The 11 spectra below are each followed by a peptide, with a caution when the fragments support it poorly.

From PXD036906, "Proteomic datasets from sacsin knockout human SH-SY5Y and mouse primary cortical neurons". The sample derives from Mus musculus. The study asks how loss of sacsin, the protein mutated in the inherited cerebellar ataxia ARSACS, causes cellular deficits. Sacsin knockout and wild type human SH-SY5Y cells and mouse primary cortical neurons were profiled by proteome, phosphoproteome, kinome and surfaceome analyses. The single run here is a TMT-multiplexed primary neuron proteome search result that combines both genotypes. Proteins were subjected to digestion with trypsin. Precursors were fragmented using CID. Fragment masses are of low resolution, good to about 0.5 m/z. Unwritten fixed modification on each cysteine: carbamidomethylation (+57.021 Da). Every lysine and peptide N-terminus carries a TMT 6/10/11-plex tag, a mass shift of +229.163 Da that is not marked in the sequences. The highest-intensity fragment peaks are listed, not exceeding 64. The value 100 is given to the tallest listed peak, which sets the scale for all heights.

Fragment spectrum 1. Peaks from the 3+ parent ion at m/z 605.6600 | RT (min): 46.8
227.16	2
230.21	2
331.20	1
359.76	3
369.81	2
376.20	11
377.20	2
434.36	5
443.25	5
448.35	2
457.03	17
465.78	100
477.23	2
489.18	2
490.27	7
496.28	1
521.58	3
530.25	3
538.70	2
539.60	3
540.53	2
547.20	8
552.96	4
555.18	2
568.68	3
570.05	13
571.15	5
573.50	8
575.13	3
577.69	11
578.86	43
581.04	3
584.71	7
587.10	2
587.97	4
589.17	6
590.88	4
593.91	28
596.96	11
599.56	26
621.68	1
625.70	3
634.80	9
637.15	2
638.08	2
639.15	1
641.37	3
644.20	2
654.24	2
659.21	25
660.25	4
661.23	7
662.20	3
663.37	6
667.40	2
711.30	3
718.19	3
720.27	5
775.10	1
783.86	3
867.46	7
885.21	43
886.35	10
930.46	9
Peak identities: 376.20: y(1), 490.27: y(2), 547.20: y(3), 661.23: y(5), 718.19: y(6), 930.46: y(8), 465.78: y(8)^2, 578.86: y(10)^2, 659.21: b(5), 885.21: b(7), 443.25: b(7)^2, 577.69: b(10)^2, 634.80: b(12)^2, 663.37: b(13)^2, 720.27: b(14)^2, 570.05: y(10)-H2O^2 or y(10)-NH3^2, 599.56: prec-H2O^3, 377.20: y(1) isotope, 660.25: b(5) isotope, 662.20: y(5) isotope, 886.35: b(7) isotope
Peptide matches:
  VATGTPEPN[Deamidated]GGGGNK | 0.95
Modifications: deamidation on N9
Intensity explained: 67%
Order not shown by the fragments: V1-T5, P6-E7, P8-N9

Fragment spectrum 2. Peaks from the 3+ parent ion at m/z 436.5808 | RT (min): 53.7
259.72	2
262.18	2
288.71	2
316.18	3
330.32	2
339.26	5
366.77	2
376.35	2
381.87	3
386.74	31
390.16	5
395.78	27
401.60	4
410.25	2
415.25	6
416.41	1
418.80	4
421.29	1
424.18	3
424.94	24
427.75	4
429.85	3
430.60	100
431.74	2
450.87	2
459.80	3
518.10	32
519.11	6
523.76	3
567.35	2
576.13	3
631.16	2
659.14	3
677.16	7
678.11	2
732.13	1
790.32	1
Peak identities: 262.18: y(2), 390.16: y(3), 518.10: y(4), 259.72: y(4)^2, 631.16: y(5), 316.18: y(5)^2, 366.77: y(6)^2, 576.13: b(3), 677.16: b(4), 339.26: b(4)^2, 790.32: b(5), 395.78: b(5)^2, 459.80: b(6)^2, 523.76: b(7)^2, 386.74: b(5)-H2O^2, 519.11: y(4) isotope, 678.11: b(4) isotope
Peptide matches:
  FAQTLQQSR | 0.99
Modifications: only the fixed ones
Intensity explained: 45%
Specificity: one end was not made by the enzyme
Order not shown by the fragments: F1-Q3, S8-R9

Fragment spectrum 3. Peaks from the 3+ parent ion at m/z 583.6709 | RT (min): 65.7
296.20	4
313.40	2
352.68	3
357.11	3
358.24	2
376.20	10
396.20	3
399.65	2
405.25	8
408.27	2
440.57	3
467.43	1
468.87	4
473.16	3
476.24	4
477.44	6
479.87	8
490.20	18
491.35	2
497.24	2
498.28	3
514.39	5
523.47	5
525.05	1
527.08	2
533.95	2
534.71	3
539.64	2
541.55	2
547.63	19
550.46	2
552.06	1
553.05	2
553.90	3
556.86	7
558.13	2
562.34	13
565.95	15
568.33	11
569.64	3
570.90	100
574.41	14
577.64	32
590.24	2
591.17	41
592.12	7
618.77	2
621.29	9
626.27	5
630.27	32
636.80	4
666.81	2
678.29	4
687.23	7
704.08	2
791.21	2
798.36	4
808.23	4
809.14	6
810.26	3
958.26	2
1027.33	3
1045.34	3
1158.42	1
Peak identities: 376.20: y(1), 490.20: y(2), 591.17: y(3), 296.20: y(3)^2, 352.68: y(4)^2, 396.20: y(5)^2, 476.24: y(6)^2, 562.34: y(8)^2, 626.27: b(4), 798.36: b(6), 958.26: b(7), 479.87: b(7)^2, 1045.34: b(8), 630.27: b(10)^2, 473.16: y(2)-NH3, 574.41: y(3)-NH3, 570.90: b(9)-H2O^2, 621.29: b(10)-H2O^2, 678.29: b(11)-H2O^2, 577.64: prec-H2O^3, 491.35: y(2) isotope, 592.12: y(3) isotope
Peptide matches:
  ILAVN[Deamidated]GCSITNK | 0.95
Modifications: deamidation on N5
Intensity explained: 67%
Order not shown by the fragments: I1-V4, N5-G6

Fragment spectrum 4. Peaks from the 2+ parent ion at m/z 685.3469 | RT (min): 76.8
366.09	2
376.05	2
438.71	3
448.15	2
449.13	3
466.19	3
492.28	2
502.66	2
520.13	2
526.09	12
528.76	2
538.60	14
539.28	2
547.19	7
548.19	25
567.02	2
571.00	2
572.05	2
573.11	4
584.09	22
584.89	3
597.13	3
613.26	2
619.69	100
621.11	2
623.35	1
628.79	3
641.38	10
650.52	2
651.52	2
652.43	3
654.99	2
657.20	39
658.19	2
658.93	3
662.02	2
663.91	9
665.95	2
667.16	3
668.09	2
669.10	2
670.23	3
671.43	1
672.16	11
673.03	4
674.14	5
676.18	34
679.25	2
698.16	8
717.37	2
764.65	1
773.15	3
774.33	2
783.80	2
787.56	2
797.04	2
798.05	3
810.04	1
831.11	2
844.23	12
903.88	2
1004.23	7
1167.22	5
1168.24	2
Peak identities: 366.09: y(3), 526.09: y(4), 597.13: y(5), 698.16: y(6), 573.11: b(3), 672.16: b(4), 773.15: b(5), 844.23: b(6), 1004.23: b(7), 676.18: prec-H2O^2, 673.03: b(4) isotope, 774.33: b(5) isotope
Peptide matches:
  EDVVTACYAL | 0.99
Modifications: only the fixed ones
Intensity explained: 24%
Specificity: one end was not made by the enzyme
Order not shown by the fragments: E1-V3, Y8-L10

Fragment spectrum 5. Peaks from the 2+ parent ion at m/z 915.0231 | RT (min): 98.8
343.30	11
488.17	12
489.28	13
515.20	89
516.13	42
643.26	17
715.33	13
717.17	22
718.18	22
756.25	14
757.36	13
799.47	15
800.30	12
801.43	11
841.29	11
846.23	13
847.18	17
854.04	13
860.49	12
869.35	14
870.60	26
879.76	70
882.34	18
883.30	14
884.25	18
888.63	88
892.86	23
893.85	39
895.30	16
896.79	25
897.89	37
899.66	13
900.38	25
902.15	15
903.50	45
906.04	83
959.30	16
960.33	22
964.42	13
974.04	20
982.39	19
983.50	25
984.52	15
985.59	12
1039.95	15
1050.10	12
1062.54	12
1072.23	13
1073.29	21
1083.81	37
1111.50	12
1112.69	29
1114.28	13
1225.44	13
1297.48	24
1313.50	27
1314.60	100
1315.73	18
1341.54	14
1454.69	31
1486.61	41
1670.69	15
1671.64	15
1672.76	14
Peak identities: 717.17: y(6), 846.23: y(7), 959.30: y(8), 1072.23: y(9), 1313.50: y(11), 343.30: b(1), 515.20: b(3), 643.26: b(4), 756.25: b(5), 869.35: b(6), 982.39: b(7), 1111.50: b(8), 964.42: b(7)-H2O, 841.29: a(6), 516.13: b(3) isotope
Peptide matches:
  IGDQLLLEINDVTR via the M+1 peak | 0.50
  IGDQLLLEIN[Deamidated]DVTR | 0.30
  IGDQ[Deamidated]LLLEINDVTR | 0.20

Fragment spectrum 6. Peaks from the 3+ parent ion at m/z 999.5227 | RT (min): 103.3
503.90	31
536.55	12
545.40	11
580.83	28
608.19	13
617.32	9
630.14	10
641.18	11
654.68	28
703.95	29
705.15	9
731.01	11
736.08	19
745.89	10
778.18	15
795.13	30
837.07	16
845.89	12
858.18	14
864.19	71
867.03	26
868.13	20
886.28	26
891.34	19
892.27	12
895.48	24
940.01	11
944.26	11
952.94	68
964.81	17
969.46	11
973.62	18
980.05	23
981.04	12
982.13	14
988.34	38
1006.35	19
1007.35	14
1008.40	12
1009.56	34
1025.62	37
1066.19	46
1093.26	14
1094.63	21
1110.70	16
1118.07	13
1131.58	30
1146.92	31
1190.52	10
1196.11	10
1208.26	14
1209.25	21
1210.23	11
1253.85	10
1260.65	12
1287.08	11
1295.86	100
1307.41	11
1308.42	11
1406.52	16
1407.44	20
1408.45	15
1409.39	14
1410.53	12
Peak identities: 736.08: y(6), 867.03: y(7), 1093.26: y(9), 1208.26: y(10), 1307.41: y(11), 641.18: b(4), 778.18: b(5), 891.34: b(6), 1006.35: b(7), 503.90: b(7)^2, 617.32: b(10)^2, 731.01: b(12)^2, 952.94: b(16)^2, 1009.56: b(17)^2, 988.34: b(7)-H2O, 608.19: y(5) or b(10)-H2O^2, 892.27: b(6) isotope, 1007.35: b(7) isotope, 1308.42: y(11) isotope
Peptide matches:
  LIGQHLN[Deamidated]GLGLNQTVDLLMQESGCR | 0.95
Modifications: deamidation on N7
Intensity explained: 29%
Order not shown by the fragments: L1-Q4, G8-G10, L11-N12, Q13-T14, Q20-R25

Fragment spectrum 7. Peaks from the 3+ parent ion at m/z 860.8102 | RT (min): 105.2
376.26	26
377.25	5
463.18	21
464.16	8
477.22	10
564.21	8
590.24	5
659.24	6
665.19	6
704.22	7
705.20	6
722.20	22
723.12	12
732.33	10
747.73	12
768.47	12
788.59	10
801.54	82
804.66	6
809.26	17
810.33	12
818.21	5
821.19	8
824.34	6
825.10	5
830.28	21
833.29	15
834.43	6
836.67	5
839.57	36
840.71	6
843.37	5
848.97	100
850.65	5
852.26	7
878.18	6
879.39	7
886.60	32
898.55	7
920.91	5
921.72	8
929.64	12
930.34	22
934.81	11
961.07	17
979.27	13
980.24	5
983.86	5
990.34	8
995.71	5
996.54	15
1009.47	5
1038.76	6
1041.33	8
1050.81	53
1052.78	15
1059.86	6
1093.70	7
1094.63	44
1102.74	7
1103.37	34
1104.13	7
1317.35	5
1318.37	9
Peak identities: 376.26: y(1), 463.18: y(2), 564.21: y(3), 665.19: y(4), 722.20: y(5), 809.26: y(6), 979.27: y(8), 961.07: y(18)^2, 659.24: b(11)^2, 801.54: b(14)^2, 830.28: b(15)^2, 886.60: b(16)^2, 1103.37: b(21)^2, 704.22: y(5)-H2O, 920.91: b(17)-H2O^2, 1050.81: b(20)-H2O^2, 930.34: b(17)^2 or b(7)-NH3, 377.25: y(1) isotope, 464.16: y(2) isotope, 723.12: y(5) isotope, 980.24: y(8) isotope
Peptide matches:
  SDLDSSLASLVGNLGISGTTSK | 0.90
Modifications: only the fixed ones
Intensity explained: 46%
Specificity: one end was not made by the enzyme
Order not shown by the fragments: S1-D4, S5-V11, G12-L14

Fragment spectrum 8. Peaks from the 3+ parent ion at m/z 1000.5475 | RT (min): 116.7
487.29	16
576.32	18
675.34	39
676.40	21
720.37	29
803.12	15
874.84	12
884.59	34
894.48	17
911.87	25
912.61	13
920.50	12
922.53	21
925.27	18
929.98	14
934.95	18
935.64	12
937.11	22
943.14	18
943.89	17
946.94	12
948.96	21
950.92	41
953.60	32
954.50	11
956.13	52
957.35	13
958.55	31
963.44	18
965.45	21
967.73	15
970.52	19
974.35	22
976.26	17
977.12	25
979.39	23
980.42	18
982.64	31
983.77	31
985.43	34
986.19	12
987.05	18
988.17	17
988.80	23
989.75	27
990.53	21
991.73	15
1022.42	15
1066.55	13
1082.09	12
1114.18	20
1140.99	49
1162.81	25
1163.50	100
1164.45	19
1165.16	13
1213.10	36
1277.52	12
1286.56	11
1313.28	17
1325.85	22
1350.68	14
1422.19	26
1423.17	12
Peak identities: 720.37: y(4), 958.55: y(6), 1163.50: y(20)^2, 1213.10: y(21)^2, 1286.56: y(22)^2, 1350.68: y(23)^2, 576.32: b(3), 675.34: b(4), 982.64: b(7), 950.92: b(16)^2, 1140.99: b(20)^2, 676.40: b(4) isotope
Peptide matches:
  AQFVPLPVSVSVEFAVAATDCIAK, carrying a sodium ion in place of a proton (+21.982 Da) at an undetermined site | 0.40

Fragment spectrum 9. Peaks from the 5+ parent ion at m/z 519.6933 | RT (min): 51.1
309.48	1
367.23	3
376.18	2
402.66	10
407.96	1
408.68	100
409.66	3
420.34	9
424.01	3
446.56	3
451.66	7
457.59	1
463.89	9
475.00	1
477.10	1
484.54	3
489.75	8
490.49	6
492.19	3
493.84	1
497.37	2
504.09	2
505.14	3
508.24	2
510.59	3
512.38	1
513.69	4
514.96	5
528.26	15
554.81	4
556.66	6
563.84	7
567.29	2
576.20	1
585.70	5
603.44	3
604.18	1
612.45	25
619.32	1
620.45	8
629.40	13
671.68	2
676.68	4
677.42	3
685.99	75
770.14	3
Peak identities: 420.34: y(5)^2, 463.89: y(6)^2, 612.45: y(9)^2, 408.68: y(9)^3, 629.40: b(9)^2, 685.99: b(10)^2, 770.14: b(12)^2, 402.66: y(9)-H2O^3, 528.26: y(7)^2 or b(7)-H2O^2
Peptide matches:
  VCFAQHTPSLPAESPRPLK via the M+1 peak | 0.99
Modifications: only the fixed ones
Intensity explained: 69%
Order not shown by the fragments: V1-S9, P11-A12, P15-K19

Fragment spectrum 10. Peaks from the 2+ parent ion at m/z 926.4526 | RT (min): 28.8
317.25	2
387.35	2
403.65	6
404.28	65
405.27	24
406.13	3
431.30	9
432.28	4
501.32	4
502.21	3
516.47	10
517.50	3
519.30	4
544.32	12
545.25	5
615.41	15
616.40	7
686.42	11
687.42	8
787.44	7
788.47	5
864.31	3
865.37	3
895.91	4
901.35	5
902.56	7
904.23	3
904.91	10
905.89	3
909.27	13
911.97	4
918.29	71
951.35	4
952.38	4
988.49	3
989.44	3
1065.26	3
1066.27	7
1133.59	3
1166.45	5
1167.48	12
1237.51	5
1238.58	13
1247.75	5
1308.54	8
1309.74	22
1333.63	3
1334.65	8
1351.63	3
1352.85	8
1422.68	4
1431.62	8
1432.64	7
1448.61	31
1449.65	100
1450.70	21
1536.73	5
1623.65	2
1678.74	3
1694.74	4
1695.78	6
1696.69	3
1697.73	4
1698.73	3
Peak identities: 404.28: y(4), 519.30: y(5), 864.31: y(9), 951.35: y(10), 1166.45: y(12), 1237.51: y(13), 1308.54: y(14), 317.25: b(1), 431.30: b(2), 544.32: b(3), 615.41: b(4), 686.42: b(5), 787.44: b(6), 901.35: b(7), 988.49: b(8), 1333.63: b(12), 1448.61: b(13), 501.32: y(5)-H2O, 1431.62: b(13)-NH3, 516.47: a(3), 918.29: prec-NH3^2, 405.27: y(4) isotope, 545.25: b(3) isotope, 616.40: b(4) isotope, 788.47: b(6) isotope, 1432.64: b(13)-NH3 isotope
Peptide matches:
  SNIAATNSGSNSN[Deamidated]GATR | 0.98
Modifications: deamidation on N13
Intensity explained: 51%
Order not shown by the fragments: G9-S12, G14-R17

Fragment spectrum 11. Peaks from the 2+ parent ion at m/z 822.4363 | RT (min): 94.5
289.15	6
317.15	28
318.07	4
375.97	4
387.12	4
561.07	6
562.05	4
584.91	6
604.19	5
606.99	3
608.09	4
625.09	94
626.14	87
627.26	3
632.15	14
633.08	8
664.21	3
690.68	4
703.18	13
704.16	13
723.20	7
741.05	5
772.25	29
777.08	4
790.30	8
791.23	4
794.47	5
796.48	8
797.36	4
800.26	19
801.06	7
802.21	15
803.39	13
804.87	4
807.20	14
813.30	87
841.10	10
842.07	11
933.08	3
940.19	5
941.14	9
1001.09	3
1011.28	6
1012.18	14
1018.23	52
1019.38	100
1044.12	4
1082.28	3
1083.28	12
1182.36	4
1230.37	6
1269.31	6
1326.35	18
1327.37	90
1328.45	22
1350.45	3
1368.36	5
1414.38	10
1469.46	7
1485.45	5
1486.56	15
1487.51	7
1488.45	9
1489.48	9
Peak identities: 625.09: y(5), 841.10: y(7), 940.19: y(8), 1011.28: y(9), 1082.28: y(10), 1326.35: y(12), 317.15: b(1), 561.07: b(3), 632.15: b(4), 703.18: b(5), 802.21: b(6), 1018.23: b(8), 608.09: y(5)-NH3, 723.20: y(6)-NH3, 289.15: a(1), 604.19: a(4)
Peptide matches:
  SPFAAVTDYSVTR via the M+1 peak | 0.98
Modifications: only the fixed ones
Intensity explained: 29%
Order not shown by the fragments: P2-F3, T7-D8, Y9-R13